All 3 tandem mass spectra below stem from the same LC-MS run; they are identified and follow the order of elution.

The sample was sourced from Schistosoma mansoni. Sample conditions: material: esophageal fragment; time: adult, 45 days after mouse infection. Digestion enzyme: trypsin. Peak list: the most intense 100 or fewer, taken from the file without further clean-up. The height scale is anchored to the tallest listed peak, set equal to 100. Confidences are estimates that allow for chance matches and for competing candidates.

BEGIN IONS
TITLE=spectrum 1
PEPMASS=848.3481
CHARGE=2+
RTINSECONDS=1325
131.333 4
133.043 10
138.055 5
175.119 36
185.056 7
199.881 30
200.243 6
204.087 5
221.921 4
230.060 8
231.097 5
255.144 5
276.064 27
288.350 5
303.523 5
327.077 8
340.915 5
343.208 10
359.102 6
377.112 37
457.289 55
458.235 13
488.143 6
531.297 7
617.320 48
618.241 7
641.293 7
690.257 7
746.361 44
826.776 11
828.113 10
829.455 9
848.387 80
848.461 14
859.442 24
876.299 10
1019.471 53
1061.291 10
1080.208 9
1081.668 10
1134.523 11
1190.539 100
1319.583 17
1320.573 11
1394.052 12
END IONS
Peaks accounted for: 175.12 [y1+ +R], 457.29 [y4+ +PGK], 617.32 [y5+ +C(cam)], 746.36 [y6+ +E], 859.44 [y7+ +I], 1019.47 [y8+ +C(cam)], 1190.54 [y10+ +GN], 1319.58 [y11+ +E], 276.06 [b2+ +C(cam)D], 377.11 [b3+ +T], 343.21 [y3-NH3+], 359.10 [b3-H2O+], 488.14 [b4-H2O+], 133.04 [a1+], 231.10 [int TE]
Peptide call: C(cam)DTEGNC(cam)IEC(cam)PGKR (confident, 99%)

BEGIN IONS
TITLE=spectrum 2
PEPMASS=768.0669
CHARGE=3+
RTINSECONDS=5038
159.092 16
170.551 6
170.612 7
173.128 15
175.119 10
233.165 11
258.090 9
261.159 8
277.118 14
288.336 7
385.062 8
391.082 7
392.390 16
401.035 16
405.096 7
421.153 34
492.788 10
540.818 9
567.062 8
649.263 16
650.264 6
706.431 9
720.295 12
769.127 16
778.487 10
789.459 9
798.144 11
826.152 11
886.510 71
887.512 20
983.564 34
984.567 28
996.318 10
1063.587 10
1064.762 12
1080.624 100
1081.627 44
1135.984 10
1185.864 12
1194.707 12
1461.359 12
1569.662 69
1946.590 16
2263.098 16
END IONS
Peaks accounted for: 175.12 [y1+ +R], 789.46 [y6+], 886.51 [y7+ +P], 983.56 [y8+ +P], 1080.62 [y9+ +P], 540.82 [y9++], 277.12 [b2+ +FE], 1063.59 [y9-NH3+], 258.09 [int PC(cam)], 421.15 [int PC(cam)Y], 649.26 [int PC(cam)YID], 159.09 [imm(W)], 650.26 [int PC(cam)YID isotope], 887.51 [y7+ isotope], 984.57 [y8+ isotope], 1081.63 [y9+ isotope]
Peptide call: FELPC(cam)YIDALPPPTIIWTR (probable, 90%)

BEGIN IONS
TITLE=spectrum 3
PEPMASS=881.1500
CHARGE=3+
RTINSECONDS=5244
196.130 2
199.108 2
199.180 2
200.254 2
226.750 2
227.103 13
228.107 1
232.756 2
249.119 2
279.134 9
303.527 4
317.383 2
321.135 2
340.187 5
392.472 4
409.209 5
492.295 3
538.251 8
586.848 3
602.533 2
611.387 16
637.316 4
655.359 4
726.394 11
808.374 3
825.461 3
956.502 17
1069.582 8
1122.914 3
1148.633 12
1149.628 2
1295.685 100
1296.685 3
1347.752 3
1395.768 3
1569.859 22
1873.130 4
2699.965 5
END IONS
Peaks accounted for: 492.30 [y4+], 655.36 [y5+ +Y], 726.39 [y6+ +A], 825.46 [y7+ +V], 956.50 [y8+ +M], 1069.58 [y9+ +I], 1295.69 [y11+ +PE], 611.39 [b6+], 1148.63 [b11+], 199.11 [int PE-CO], 227.10 [int PE], 340.19 [int PEI], 409.21 [int PPVD], 538.25 [int PPVDE], 637.32 [int PPVDEV], 228.11 [int PE isotope], 1149.63 [b11+ isotope], 1296.69 [y11+ isotope]
Peptide call: AALNKLPPVDEVVPEIMVAYFGLR (probable, 90%)